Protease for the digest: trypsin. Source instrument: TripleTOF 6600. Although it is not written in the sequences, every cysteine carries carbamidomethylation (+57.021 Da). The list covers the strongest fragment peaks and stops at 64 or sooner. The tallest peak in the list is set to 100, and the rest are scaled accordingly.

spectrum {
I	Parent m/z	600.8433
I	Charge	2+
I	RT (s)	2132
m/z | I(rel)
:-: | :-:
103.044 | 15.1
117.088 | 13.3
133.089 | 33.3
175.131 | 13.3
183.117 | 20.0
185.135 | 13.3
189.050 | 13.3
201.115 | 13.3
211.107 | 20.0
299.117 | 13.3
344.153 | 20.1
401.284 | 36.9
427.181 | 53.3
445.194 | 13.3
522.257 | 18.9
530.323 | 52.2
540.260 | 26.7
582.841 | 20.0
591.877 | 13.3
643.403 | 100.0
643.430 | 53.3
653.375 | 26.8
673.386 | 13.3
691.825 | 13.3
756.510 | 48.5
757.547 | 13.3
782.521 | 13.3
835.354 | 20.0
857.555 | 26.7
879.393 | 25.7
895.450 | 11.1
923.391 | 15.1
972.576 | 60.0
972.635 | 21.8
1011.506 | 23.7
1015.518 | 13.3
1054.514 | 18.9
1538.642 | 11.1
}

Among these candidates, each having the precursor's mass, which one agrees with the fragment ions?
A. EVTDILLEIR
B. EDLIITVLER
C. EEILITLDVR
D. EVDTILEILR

Result: D, EVDTILEILR. The counts of b and y ions that match are 5 for A, 0 for B, 0 for C and 8 for D.

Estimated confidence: confident
Annotated peaks: 201.115 a2; 211.107 b2-18; 344.153 b3; 401.284 y3; 427.181 b4-18; 445.194 b4; 530.323 y4; 540.260 b5-18; 643.403 y5; 653.375 b6-18; 756.510 y6; 857.555 y7; 895.450 b8-18; 972.576 y8